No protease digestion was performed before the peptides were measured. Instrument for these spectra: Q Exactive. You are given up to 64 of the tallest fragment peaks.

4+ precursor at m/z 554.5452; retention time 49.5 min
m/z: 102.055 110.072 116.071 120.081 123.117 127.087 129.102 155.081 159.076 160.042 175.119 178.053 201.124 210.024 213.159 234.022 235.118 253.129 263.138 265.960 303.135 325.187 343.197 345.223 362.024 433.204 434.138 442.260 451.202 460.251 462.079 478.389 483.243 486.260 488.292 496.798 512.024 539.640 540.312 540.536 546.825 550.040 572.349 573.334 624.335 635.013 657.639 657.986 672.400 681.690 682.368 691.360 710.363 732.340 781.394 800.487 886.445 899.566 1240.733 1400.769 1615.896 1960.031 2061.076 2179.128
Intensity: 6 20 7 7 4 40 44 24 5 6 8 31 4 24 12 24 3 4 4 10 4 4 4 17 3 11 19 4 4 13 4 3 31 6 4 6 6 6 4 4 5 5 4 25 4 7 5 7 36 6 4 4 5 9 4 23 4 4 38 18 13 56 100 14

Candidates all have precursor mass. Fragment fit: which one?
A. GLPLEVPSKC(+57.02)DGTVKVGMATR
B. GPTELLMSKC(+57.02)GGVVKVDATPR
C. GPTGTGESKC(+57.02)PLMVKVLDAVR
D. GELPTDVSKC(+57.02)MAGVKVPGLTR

Answer: C
Counting the matched b and y ions gives 2 for A, 5 for B, 15 for C and 1 for D.

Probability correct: 0.99
Fragment assignments: {"102.055": "imm. E", "127.087": "a2", "155.081": "b2", "159.076": "TG internal", "175.119": "y1", "213.159": "VL internal", "345.223": "y3", "460.251": "y4", "550.040": "parent-H2O 4+", "572.349": "y10 2+", "573.334": "y5", "635.013": "y17 3+", "672.400": "y6", "800.487": "y7", "899.566": "y8", "1240.733": "y11", "1400.769": "y12", "1615.896": "y14", "1960.031": "y18", "2061.076": "y19"}